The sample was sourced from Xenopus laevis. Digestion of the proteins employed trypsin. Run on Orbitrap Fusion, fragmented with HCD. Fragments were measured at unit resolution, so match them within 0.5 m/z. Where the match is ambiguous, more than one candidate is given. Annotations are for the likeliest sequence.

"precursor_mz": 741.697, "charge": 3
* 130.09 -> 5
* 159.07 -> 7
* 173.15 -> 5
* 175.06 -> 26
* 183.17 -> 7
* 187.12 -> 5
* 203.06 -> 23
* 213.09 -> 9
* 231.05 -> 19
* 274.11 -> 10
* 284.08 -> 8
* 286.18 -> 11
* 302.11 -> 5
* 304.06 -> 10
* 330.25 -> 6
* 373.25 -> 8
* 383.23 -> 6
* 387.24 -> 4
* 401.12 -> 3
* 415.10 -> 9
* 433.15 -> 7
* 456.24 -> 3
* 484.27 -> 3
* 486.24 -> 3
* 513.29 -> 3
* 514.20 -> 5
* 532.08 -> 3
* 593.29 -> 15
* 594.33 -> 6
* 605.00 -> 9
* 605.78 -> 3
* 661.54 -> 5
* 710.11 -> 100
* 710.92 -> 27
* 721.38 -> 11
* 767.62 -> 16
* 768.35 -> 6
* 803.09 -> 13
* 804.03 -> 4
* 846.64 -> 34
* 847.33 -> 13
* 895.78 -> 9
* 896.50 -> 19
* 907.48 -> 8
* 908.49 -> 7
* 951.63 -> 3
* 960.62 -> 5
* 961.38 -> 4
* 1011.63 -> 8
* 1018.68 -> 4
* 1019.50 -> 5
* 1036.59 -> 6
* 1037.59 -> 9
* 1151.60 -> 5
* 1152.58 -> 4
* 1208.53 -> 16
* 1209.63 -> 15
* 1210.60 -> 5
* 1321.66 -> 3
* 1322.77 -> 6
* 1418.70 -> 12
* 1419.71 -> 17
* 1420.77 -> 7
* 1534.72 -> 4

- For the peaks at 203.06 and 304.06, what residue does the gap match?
  The gap comes to 101.00. The residue that fits is threonine (T), residue mass 101.05.

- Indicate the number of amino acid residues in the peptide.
  The peptide has 20 residues.

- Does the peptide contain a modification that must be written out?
  No, none.

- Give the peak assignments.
  159.07 -> Imm-W; 175.06 -> y(1); 187.12 -> y(3)^2+; 203.06 -> b(2); 274.11 -> y(2); 304.06 -> b(3); 373.25 -> y(3); 415.10 -> b(4)-18; 433.15 -> b(4); 514.20 -> b(5)-18; 532.08 -> b(5); 593.29 -> y(5); 605.00 -> y(10)^2+; 661.54 -> y(11)^2+; 710.11 -> y(12)^2+; 721.38 -> y(6); 767.62 -> y(13)^2+; 803.09 -> y(14)^2+; 846.64 -> y(15)^2+; 895.78 -> y(16)^2+; 907.48 -> y(7); 960.62 -> y(17)^2+; 1019.50 -> y(8)-17; 1036.59 -> y(8); 1037.59 -> y(19)-18^2+; 1151.60 -> y(9); 1208.53 -> y(10); 1209.63 -> y(10) M+1; 1321.66 -> y(11); 1418.70 -> y(12)

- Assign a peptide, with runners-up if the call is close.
  MATEVSADPLGDEWKGYVVR
Certainty: 99%
Competing matches: n/a

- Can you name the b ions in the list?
  b2, b3, b4 and b5.